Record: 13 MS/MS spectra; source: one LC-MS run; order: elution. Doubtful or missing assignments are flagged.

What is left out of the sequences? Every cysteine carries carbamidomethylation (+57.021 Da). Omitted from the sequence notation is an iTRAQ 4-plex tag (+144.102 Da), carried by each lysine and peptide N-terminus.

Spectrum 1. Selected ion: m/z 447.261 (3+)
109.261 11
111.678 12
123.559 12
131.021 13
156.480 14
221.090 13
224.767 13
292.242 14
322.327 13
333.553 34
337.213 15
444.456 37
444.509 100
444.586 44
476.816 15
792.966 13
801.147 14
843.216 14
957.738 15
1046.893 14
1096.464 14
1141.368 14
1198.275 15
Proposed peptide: unidentified

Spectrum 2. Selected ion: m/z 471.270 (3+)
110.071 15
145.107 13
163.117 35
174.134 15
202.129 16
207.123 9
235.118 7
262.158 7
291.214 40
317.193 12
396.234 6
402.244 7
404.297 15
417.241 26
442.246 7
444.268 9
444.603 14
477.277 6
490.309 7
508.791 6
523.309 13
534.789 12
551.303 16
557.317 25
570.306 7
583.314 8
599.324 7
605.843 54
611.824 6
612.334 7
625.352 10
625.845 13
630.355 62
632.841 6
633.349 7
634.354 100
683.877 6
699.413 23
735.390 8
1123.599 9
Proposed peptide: no confident match

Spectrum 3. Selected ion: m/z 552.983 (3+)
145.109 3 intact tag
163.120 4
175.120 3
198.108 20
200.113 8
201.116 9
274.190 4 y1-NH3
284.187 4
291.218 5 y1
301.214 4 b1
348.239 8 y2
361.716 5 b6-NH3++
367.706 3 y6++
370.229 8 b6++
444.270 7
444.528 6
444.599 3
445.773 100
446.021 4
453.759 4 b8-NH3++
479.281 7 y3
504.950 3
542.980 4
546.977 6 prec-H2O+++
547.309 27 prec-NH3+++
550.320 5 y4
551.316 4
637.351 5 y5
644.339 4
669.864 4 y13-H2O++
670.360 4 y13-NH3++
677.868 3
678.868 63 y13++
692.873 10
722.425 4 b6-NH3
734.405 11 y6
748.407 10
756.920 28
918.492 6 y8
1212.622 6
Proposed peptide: RPAGGRPSPSAMGK 95%

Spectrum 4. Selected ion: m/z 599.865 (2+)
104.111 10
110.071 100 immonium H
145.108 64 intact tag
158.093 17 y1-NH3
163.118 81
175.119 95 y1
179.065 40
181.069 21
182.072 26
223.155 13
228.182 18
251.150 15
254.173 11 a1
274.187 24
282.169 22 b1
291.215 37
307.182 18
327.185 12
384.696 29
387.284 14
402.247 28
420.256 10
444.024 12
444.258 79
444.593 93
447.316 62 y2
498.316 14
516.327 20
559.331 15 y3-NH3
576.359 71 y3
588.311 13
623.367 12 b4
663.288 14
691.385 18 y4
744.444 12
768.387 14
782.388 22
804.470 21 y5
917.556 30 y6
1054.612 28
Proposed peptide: HLLDEKR 95%

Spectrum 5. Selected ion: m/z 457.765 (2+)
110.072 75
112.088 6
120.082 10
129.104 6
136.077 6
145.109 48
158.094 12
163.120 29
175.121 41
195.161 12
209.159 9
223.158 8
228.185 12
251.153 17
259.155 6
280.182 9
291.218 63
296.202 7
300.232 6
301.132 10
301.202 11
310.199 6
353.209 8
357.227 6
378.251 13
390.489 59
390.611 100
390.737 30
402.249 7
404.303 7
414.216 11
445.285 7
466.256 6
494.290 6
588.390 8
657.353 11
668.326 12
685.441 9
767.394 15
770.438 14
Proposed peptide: unknown

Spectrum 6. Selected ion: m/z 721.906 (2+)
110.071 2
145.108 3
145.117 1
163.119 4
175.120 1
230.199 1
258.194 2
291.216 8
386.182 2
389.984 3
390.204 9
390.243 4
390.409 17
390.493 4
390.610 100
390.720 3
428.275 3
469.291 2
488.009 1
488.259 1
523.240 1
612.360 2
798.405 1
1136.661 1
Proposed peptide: unassigned

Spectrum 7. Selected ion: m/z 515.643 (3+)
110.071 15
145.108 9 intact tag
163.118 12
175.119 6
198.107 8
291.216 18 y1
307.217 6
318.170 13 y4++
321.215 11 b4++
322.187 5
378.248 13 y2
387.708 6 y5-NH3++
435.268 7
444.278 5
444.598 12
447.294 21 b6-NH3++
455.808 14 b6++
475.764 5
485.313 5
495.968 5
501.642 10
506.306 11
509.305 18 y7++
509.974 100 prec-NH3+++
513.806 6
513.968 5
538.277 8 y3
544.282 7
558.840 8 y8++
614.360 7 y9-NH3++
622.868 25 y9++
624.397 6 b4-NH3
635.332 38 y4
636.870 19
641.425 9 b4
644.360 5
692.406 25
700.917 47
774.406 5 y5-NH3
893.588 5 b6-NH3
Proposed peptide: RQVLIRPCSK 90%

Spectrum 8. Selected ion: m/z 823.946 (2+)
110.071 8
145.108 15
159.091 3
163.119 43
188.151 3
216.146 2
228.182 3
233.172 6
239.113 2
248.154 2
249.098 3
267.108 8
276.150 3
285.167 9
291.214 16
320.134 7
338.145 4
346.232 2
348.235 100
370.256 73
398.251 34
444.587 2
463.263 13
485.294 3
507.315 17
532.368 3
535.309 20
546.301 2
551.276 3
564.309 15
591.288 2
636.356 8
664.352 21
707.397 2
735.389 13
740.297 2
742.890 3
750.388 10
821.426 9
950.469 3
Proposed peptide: unknown

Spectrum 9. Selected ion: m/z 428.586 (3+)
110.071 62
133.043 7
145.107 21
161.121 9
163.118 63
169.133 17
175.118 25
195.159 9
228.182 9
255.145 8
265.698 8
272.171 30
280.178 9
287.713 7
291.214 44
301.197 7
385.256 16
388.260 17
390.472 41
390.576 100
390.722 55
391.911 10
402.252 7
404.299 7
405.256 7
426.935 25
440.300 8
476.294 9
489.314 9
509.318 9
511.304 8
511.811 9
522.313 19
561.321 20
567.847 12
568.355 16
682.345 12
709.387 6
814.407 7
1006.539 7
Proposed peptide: not identified

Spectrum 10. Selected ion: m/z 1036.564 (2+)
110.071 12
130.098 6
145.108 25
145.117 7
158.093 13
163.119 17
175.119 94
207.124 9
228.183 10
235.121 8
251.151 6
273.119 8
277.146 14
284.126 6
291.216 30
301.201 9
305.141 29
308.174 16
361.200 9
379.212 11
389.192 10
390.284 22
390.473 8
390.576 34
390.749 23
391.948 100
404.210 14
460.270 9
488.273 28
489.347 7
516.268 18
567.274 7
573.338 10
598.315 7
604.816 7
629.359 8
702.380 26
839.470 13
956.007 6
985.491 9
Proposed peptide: unidentified

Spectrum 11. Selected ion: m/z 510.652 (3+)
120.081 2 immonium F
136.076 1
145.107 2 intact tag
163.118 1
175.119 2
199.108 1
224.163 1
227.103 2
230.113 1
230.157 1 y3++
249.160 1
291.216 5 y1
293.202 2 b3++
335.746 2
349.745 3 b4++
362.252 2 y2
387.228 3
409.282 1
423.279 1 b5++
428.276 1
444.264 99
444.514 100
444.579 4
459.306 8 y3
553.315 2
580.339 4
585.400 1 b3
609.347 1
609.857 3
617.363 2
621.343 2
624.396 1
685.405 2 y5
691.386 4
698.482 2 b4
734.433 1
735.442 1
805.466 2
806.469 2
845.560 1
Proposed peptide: KPALFPEPAK 90%

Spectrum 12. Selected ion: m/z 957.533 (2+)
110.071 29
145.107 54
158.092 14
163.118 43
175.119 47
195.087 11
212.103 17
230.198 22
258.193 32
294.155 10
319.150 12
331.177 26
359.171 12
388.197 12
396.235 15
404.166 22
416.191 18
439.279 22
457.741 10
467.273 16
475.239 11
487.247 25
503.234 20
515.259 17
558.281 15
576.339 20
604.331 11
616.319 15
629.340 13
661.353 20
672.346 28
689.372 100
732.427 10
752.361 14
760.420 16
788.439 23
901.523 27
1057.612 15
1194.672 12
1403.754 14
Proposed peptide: unassigned

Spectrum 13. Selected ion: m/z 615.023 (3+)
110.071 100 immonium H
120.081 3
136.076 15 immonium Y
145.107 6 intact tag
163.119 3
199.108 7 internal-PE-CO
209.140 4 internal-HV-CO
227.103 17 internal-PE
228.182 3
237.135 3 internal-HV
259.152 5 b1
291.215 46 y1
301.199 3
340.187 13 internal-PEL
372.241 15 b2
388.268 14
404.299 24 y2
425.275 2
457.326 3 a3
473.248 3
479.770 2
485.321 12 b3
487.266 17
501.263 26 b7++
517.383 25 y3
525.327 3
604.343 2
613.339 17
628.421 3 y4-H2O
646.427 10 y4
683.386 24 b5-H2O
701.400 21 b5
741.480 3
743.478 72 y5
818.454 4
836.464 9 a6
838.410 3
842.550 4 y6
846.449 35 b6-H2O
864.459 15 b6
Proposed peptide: NLLESYHVPELIK 99%

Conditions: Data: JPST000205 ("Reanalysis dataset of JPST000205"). The sample originates from Homo sapiens. Protein cleavage by trypsin. Instrument: LTQ Orbitrap Velos.